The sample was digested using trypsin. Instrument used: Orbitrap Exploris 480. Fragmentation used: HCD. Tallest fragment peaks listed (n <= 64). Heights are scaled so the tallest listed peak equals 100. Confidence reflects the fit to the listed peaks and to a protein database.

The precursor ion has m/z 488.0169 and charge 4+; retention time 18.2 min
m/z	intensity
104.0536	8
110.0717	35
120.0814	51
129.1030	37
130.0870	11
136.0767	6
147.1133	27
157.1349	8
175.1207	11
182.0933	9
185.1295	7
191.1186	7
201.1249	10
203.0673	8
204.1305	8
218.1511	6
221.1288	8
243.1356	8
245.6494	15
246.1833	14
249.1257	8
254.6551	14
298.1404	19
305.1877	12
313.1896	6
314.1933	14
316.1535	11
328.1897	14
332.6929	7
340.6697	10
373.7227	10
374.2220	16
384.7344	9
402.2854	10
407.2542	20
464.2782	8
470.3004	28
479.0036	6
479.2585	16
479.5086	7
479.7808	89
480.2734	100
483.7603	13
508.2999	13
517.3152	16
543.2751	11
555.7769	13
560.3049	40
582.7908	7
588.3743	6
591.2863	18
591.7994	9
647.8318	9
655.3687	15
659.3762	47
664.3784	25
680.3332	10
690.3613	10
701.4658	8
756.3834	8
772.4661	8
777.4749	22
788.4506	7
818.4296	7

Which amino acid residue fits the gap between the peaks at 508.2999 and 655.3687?
Difference 147.0688, in line with phenylalanine (F) (residue mass 147.0684).

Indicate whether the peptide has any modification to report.
Modifications to report: none.

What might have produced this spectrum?
RIHTFLATSELHMQHK
Estimated probability: 90%

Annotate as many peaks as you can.
147.11: y1, 543.28: y4, 680.33: y5, 340.67: y5^2+, 555.78: y9^2+, 591.29: y10^2+, 647.83: y11^2+, 407.25: b3, 204.13: b3^2+, 508.30: b4, 254.66: b4^2+, 655.37: b5, 328.19: b5^2+, 384.73: b6^2+, 129.10: y1-H2O, 130.09: y1-NH3, 245.65: b4-H2O^2+, 483.76: parent-NH3^4+, 104.05: imm. M, 110.07: imm. H, 120.08: imm. F
Apparently also in the isolation window: DSIVAAAEAK/2 at m/z 487.76, with 203.07: b2, 218.15: y2, 316.15: b3, 560.30: y6, 659.38: y7, 772.47: y8